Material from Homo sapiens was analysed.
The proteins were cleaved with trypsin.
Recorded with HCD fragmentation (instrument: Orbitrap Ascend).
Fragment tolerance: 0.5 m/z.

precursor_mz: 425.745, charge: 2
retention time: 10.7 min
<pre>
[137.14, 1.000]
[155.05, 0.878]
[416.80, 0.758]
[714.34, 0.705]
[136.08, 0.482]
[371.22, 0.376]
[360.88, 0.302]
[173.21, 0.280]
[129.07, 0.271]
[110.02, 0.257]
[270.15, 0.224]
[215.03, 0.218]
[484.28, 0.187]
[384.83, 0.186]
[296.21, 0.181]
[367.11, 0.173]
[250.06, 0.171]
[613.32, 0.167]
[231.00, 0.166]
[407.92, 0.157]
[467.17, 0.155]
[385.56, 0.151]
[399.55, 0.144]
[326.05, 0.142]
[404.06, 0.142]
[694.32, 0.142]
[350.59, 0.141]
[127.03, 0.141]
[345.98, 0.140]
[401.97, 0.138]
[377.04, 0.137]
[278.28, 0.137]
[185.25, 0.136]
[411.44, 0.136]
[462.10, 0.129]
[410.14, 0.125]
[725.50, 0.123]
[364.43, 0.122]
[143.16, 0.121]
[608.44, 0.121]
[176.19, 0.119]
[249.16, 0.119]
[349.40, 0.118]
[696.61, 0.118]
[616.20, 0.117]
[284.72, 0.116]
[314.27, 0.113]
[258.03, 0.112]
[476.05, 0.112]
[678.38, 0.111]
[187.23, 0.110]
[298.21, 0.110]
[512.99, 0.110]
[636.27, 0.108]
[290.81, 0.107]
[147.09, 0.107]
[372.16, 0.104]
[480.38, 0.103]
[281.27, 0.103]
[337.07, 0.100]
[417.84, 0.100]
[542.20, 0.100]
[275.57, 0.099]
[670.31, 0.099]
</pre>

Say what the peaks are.
137.14 [y1-H2O] | 155.05 [y1] | 270.15 [y2] | 367.11 [b3] | 371.22 [y3] | 372.16 [y3 M+1] | 416.80 [p-H2O^2] | 484.28 [y4] | 613.32 [y5] | 678.38 [b6-H2O] | 714.34 [y6]

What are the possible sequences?
K[+8.0142]TEITDK[+8.0142], confident, 99%

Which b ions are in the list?
b3.

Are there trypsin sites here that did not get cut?
Missed sites: 0.

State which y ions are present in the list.
y1, y2, y3, y4, y5 and y6.